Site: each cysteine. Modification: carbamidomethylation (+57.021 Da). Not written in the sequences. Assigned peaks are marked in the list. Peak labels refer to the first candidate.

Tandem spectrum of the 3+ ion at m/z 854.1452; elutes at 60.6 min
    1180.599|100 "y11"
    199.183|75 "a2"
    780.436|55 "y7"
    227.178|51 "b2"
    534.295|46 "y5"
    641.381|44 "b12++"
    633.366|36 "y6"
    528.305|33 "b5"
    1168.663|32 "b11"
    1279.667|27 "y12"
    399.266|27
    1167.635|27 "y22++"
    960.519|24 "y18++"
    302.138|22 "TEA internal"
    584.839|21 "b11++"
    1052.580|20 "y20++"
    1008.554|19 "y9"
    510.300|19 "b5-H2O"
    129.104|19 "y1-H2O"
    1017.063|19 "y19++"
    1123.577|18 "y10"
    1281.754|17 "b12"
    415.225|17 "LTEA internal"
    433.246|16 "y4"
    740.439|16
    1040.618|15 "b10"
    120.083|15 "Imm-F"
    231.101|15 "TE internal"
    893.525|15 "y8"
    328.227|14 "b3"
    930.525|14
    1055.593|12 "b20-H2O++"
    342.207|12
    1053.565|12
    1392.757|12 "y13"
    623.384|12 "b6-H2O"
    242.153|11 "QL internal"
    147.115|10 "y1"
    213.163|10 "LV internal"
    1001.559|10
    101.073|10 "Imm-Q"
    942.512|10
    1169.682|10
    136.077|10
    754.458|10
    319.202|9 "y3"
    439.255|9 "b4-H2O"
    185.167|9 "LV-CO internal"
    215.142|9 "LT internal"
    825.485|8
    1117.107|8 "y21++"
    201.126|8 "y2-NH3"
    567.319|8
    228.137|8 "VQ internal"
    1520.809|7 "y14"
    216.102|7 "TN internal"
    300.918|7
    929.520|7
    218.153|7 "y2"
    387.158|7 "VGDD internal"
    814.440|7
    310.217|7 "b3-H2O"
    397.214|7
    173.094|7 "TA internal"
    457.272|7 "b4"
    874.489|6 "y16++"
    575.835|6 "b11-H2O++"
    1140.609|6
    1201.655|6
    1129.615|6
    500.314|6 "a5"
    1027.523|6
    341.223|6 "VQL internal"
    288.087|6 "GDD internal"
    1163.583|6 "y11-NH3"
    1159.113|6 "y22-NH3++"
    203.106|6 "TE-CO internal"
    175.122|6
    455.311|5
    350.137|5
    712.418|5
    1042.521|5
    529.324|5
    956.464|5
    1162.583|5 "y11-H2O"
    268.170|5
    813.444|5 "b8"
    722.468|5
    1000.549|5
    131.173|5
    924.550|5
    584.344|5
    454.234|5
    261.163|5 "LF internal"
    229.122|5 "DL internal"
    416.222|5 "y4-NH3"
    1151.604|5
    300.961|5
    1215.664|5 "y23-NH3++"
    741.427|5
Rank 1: LLTEALGDKVQLVGDDLFVTNTAK
Reliability: very high, 99%
Mods: none | Chemical formula: C114H190N28O38 | Intensity explained: 79% | Bond coverage: 20 of 23 | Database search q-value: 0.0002 | Source protein: Enolase (eno, A0AAW9JYH5) | Position in protein: 303-326 | Protein's organism: Carnobacterium maltaromaticum | Neutral mass: 2559.414 Da

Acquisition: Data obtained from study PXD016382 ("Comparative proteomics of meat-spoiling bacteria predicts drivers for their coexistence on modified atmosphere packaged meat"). Sample details: material: bacterial cells; medium: meat simulation medium; time: exponential growth phase. Enzyme used for proteolysis: trypsin. Spectra were acquired by HCD fragmentation; the instrument was Q Exactive HF-X.